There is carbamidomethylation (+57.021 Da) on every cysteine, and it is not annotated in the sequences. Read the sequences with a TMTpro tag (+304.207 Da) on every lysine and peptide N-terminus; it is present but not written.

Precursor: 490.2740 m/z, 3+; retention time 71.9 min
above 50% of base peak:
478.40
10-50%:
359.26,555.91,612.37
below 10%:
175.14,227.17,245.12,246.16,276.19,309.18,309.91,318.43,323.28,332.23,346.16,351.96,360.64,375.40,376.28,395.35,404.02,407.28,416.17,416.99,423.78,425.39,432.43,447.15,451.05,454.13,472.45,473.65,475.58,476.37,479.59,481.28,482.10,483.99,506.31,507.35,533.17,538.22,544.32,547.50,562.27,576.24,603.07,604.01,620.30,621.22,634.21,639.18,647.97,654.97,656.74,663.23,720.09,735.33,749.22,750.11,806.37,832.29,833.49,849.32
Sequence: LGSTGENFLAR (very high)
Modified residues: only the fixed ones; Chemical formula: C58[13C]7H106N16[15N]2O20; Monoisotopic mass: 1467.8006 Da; Precursor error: -0.3 ppm; Source protein: Alpha-methylacyl-CoA racemase (Amacr, O09174); Protein positions: 37-47; Residues the ladder does not order: L1-S3, G5-E6
Explained peaks:
555.91 b8²⁺
359.26 y3
612.37 b9²⁺
620.30 y5
506.31 y4
425.39 b6²⁺
647.97 b10²⁺
246.16 y2
806.37 y7
175.14 y1
562.27 b3
621.22 y5 iso1
507.35 y4 iso1

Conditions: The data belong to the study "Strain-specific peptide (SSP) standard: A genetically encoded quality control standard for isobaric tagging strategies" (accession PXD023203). The sample was sourced from Mus musculus. Sample conditions: material: liver; mixed channels: liver from 8 mouse strains (129S1/SvImJ, A/J, C57BL/6J, CAST/EiJ, NOD/ShiLtJ, NZO/HlLtJ, PWK/PhJ, WSB/EiJ). Proteins were digested with trypsin. Note that the data were acquired on Orbitrap Eclipse with CID fragmentation. Fragment tolerance: 0.5 m/z.